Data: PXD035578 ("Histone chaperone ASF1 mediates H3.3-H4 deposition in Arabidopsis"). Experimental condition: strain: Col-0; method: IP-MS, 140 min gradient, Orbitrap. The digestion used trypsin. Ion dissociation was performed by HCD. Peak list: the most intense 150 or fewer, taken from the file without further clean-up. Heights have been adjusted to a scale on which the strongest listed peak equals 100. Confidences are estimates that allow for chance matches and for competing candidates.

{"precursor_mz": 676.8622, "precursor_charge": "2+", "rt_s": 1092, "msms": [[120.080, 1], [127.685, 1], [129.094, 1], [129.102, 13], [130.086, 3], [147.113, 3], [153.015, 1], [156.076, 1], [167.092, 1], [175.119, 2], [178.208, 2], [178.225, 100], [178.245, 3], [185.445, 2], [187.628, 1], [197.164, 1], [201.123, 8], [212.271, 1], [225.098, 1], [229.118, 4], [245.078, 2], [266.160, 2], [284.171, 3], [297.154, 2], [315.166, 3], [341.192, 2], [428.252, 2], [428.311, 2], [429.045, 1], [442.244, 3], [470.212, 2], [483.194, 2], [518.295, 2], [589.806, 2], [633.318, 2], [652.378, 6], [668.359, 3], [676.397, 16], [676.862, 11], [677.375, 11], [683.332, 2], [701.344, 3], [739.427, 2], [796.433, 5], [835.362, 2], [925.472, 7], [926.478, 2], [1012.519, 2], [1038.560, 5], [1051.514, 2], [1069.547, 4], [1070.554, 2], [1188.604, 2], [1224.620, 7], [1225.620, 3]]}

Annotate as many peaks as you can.
y1 = 147.113; y2 = 284.171; y3 = 341.192; y4 = 442.244; y6 = 652.378; y8 = 796.433; y9 = 925.472; y10 = 1038.560; y12 = 1224.620; b3 = 315.166; b4 = 428.252; b7 = 701.344; b10 = 1012.519; b11 = 1069.547; y1-18 = 129.102; y1-17 = 130.086; y2-18 = 266.160; b3-18 = 297.154; b7-18 = 683.332; b12-18 = 1188.604; precursor^2 = 676.862; y9 M+1 = 926.478; b11 M+1 = 1070.554; y12 M+1 = 1225.620

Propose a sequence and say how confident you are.
- KGELEGSPLTGHK (99%)

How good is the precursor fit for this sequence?
+0.2 ppm, based on a calculated m/z of 676.8621.

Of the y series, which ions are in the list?
y1, y2, y3, y4, y6, y8, y9, y10 and y12.